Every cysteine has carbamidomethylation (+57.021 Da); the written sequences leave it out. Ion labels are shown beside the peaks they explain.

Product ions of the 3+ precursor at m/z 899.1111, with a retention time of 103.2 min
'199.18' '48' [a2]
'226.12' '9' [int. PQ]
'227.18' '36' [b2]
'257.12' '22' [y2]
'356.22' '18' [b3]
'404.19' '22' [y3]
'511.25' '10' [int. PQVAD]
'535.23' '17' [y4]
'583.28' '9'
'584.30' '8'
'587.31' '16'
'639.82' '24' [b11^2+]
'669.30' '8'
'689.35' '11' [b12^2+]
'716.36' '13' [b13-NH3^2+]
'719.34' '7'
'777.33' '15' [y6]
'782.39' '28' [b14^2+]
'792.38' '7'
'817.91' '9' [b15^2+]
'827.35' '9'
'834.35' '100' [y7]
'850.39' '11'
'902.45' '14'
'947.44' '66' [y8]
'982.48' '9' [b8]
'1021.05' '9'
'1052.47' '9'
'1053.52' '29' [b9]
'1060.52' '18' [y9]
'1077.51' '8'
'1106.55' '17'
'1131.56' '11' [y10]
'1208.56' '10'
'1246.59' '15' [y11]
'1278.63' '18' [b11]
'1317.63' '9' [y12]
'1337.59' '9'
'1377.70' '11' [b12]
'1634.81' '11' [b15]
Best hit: LLEMNLMHAPQVADAILGNQMFTH as its M+1 isotope
Conf.: 0.90
Mods: none; Theoretical neutral mass: 2693.3128 Da; Share of listed intensity explained: 79%; Organism: Homo sapiens; Neutral mass: 2694.311 Da (M+1 peak); Order taken from the database: M4-H8, P10-Q11, N19-Q20, T23-H24

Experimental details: Organism of origin: Homo sapiens. Experimental condition: material: lung tissue; clinical group: adjacent non-malignant lung tissue; method: nanoLC-MS/MS, Q Exactive Plus, data-dependent, label-free. Note that fragmentation was by HCD.